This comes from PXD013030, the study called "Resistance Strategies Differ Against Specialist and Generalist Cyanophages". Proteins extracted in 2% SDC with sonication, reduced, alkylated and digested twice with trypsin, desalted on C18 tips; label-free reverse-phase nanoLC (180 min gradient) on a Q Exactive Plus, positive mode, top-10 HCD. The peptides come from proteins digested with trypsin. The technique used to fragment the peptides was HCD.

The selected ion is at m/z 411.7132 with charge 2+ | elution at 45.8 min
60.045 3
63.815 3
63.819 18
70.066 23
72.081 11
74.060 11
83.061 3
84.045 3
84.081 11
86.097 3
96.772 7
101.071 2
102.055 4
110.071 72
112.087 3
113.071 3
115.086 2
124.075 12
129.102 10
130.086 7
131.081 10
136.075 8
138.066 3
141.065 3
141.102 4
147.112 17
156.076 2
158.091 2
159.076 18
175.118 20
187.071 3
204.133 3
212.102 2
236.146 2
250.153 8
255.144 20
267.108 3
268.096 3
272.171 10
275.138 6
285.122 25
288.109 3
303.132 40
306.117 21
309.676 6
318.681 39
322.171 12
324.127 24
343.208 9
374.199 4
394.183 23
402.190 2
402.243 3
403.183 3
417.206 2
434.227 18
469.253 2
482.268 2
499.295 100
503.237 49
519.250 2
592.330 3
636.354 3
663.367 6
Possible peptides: {"GEHPQVR": "85%", "something unlisted": "15%"}
Modifications: none
Monoisotopic mass: 821.4144 Da
Intensity explained: 48%
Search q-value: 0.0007
Labelled peaks:
immonium P 70.066
immonium V 72.081
immonium E-H2O 84.045
immonium Q 101.071
immonium E 102.055
immonium H 110.071
immonium R-NH3 112.087
y(1)-NH3 158.091
a(2) 159.076
y(1) 175.118
b(2) 187.071
y(4)^2 250.153
internal EH 267.108
b(3)-H2O 306.117
y(5)^2 318.681
b(3) 324.127
y(6)-H2O^2 374.199
y(3) 402.243
y(4)-NH3 482.268
y(4) 499.295
y(5) 636.354